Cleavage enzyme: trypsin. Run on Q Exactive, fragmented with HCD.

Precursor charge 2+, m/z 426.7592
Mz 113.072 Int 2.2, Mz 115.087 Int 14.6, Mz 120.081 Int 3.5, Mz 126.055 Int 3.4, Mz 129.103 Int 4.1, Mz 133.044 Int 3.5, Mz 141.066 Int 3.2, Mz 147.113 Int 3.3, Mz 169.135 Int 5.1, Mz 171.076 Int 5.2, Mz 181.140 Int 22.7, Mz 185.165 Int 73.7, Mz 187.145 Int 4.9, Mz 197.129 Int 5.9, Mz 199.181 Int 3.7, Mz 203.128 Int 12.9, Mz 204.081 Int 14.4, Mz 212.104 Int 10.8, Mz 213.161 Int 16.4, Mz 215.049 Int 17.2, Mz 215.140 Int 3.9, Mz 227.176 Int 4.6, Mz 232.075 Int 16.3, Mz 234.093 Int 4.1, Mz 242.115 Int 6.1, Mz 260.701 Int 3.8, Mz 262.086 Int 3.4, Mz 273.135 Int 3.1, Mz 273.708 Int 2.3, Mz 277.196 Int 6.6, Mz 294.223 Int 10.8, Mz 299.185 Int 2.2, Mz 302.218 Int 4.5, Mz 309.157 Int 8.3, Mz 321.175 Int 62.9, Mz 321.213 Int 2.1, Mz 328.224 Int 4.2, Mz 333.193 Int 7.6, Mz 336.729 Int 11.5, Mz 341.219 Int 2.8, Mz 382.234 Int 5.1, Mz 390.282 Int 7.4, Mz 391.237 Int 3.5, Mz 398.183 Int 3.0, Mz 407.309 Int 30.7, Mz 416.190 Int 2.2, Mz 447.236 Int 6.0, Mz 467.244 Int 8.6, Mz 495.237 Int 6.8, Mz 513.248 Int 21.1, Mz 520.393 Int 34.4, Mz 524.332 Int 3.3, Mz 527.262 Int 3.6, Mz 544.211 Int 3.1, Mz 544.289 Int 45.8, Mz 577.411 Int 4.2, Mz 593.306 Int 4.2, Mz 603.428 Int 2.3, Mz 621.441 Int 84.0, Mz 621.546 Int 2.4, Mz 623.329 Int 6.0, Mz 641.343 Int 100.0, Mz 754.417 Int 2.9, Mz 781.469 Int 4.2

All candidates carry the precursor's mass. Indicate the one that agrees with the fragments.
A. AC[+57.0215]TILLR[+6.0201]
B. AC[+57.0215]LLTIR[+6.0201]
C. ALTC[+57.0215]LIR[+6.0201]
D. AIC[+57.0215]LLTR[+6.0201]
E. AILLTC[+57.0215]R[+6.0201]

Answer: A

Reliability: very high
Peaks accounted for: 133.044: imm C(cam) | 181.140: y1 | 204.081: a2 | 232.075: b2 | 260.701: y4++ | 277.196: y2-NH3 | 294.223: y2 | 302.218: y5-H2O++ | 328.224: internal-TIL | 382.234: y6-H2O++ | 390.282: y3-NH3 | 391.237: y6++ | 407.309: y3 | 520.393: y4 | 603.428: y5-H2O | 621.441: y5 | 781.469: y6